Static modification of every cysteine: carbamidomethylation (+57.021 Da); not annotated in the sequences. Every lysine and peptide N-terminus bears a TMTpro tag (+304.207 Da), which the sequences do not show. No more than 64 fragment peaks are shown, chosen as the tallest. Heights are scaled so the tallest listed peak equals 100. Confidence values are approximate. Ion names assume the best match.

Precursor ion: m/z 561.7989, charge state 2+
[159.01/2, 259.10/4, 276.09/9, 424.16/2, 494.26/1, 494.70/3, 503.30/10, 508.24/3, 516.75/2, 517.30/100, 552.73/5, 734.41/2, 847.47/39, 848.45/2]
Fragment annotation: immonium W (159.01) | y2-NH3 (259.10) | y2 (276.09) | precursor-H2O²⁺ (552.73) | b4 (734.41) | b5 (847.47) | b5 M+1 (848.45)
Putative peptide: WGADLWA (high)
Mods: only the fixed ones
Chemical formula: C48[13C]7H76N10[15N]2O13
Intensity explained: 34%
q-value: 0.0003
Stretches of unproven order: W1-D4, W6-A7

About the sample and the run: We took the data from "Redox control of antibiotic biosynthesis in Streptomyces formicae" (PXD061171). Derived from Streptomyces formicae. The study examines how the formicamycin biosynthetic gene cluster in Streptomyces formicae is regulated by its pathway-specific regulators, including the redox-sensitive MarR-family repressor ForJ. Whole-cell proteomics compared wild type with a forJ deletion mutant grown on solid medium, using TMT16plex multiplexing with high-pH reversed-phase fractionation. The proteins underwent trypsin digestion. Mass spectrometer: Orbitrap Eclipse. Fragmentation method: CID. Fragment m/z values are accurate only to about 0.5.